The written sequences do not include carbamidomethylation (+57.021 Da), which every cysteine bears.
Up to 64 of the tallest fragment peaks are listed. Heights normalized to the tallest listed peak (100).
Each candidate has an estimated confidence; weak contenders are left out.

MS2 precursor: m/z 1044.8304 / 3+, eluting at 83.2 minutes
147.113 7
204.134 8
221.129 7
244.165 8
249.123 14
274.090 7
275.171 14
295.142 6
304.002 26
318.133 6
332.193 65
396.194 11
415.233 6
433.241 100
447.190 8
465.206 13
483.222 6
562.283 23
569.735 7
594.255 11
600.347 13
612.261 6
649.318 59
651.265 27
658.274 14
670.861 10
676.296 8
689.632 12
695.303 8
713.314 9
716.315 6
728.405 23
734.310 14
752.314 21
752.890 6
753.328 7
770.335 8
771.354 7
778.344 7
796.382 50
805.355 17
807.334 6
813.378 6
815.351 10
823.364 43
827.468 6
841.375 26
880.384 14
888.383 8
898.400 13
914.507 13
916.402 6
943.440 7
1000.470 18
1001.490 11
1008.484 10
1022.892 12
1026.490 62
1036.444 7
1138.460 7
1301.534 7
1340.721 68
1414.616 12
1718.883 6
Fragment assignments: y6 = 600.347; y8 +GA = 728.405; y9 +V = 827.468; y10 +S = 914.507; y14 = 1340.721; y14(2+) = 670.861; y17 +NTY = 1718.883; b10 = 1138.460; b10(2+) = 569.735; b11 +Y = 1301.534; b11(2+) = 651.265; b12 +I = 1414.616; b14(2+) +NT = 815.351; b15-17(2+) = 888.383
Potential peptides:
#1 M(+15.99)DHFEGPPPNYINTYPTDLSVGAGPASLR, strong, 90%
Monoisotopic mass: 3131.4659 Da
Mass error: +1.1 ppm
Backbone bonds with an ion: 9 of 28
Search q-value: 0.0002
Protein's organism: Bos taurus
Precursor neutral mass: 3131.469 Da

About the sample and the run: The sample was taken from Bos taurus. Conditions of this sample: material: hypothalamic arcuate nucleus. Proteolysis: trypsin. MS/MS on Q Exactive HF, fragmentation by HCD.